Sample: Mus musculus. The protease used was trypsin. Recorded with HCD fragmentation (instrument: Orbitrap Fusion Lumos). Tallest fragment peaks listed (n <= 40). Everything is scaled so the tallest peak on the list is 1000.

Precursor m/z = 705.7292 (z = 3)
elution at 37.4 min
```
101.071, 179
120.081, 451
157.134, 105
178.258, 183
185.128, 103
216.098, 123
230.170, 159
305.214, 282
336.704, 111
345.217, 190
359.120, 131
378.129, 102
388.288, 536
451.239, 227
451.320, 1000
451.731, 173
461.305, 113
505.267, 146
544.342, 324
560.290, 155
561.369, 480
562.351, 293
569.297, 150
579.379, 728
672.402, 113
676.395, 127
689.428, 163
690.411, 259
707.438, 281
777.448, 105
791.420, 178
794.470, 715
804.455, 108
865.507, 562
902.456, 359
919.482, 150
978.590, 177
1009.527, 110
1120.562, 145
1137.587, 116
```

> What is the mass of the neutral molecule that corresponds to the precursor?
Multiplying (m/z − 1.00728) by 3 gives a neutral mass of 2114.166 Da.

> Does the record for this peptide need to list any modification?
Affirmative: a TMTpro tag on K2 and a TMTpro tag on K13.

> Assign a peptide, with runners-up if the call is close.
QK(+304.21)QDDFALASQQK(+304.21)
Est. probability: 99%

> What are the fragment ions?
101.071 (a1), 120.081 (Imm-F), 157.134 (AL-CO internal), 185.128 (AL internal), 216.098 (SQ internal), 305.214 (whole tag), 336.704 (b3-NH3++), 345.217 (b3++), 359.120 (QDD internal), 378.129 (DDF internal), 451.239 (b5-H2O++), 451.320 (y1), 451.731 (b5-NH3++), 544.342 (b2-NH3), 560.290 (b7-H2O++), 561.369 (b2), 562.351 (y2-NH3), 569.297 (b7++), 579.379 (y2), 672.402 (b3-NH3), 676.395 (K(+304.21)QD internal), 689.428 (b3), 690.411 (y3-NH3), 707.438 (y3), 777.448 (y4-NH3), 791.420 (K(+304.21)QDD internal), 794.470 (y4), 804.455 (b4), 865.507 (y5), 902.456 (b5-NH3), 919.482 (b5), 978.590 (y6), 1120.562 (b7-NH3), 1137.587 (b7)